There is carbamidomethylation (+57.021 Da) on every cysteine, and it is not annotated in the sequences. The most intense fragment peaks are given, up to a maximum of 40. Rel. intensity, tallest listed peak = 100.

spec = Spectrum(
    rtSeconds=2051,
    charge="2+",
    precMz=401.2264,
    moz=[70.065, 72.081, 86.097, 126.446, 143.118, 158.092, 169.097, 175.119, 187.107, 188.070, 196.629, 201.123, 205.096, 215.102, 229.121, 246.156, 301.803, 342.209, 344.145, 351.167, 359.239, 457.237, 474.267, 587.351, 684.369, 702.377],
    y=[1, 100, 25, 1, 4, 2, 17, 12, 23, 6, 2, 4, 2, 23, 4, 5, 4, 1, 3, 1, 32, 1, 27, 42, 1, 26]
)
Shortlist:
  VDEVLAR, 0.99
Mods: none
Chemical formula: C34H60N10O12
Explained intensity: 80%
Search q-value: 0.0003
Protein's organism: Sordaria macrospora
Observed mass: 800.438 Da
Order taken from the database: none
Assignments: 72.081 imm. V, 587.351 y5, 359.239 y3, 702.377 y6, 86.097 imm. L/I, 215.102 b2, 187.107 a2, 175.119 y1, 246.156 y2, 344.145 b3, 158.092 y1-17, 684.369 y6-18, 342.209 y3-17

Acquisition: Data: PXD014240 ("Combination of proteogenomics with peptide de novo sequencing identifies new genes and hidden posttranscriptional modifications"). Sample: Sordaria macrospora. Sample details: strain: R19027 (wild type); genotype: wild type; genome: PRJNA391581; material: mycelium; time: 7 days; medium: BMM liquid medium; method: trypsin digestion, pH 8. Digestion: trypsin.